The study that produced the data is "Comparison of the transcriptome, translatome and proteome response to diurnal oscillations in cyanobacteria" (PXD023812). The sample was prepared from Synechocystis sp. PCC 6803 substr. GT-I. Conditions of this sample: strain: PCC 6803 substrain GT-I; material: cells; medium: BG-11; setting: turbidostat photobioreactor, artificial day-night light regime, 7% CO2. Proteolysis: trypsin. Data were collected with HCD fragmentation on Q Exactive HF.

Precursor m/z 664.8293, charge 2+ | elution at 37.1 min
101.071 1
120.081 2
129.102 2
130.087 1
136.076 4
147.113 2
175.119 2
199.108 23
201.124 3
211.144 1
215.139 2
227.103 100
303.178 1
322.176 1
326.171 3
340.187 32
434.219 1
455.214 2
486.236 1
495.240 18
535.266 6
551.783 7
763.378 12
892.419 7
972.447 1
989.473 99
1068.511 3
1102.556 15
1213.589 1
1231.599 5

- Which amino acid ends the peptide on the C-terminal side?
  R, arginine.

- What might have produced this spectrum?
  PELPEVETVC[Carbamidomethyl]R (confident)

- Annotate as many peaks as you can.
  y1 = 175.119, y3 = 434.219, y4 = 535.266, y6 = 763.378, y7 = 892.419, y8 = 989.473, y8^2 = 495.240, y9 = 1102.556, y9^2 = 551.783, y10 = 1231.599, b2 = 227.103, b3 = 340.187, y8-17 = 972.447, y8-18^2 = 486.236, y10-18 = 1213.589, b3-18 = 322.176, a2 = 199.108, int TV = 201.124, int LP = 211.144, int PEV = 326.171, int PEVE = 455.214

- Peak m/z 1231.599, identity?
  Ion: y10. m/z: 1231.599. Corresponds to the last 10 residues (ELPEVETVCR), charge 1+.

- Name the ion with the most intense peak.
  It is b2 at m/z 227.103: the first 2 residues (PE), charge 1+.

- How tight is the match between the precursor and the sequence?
  Calc. m/z 664.8294, error -0.1 ppm.

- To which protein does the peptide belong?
  Formamidopyrimidine-DNA glycosylase (mutM, P74290), residues 2 to 12.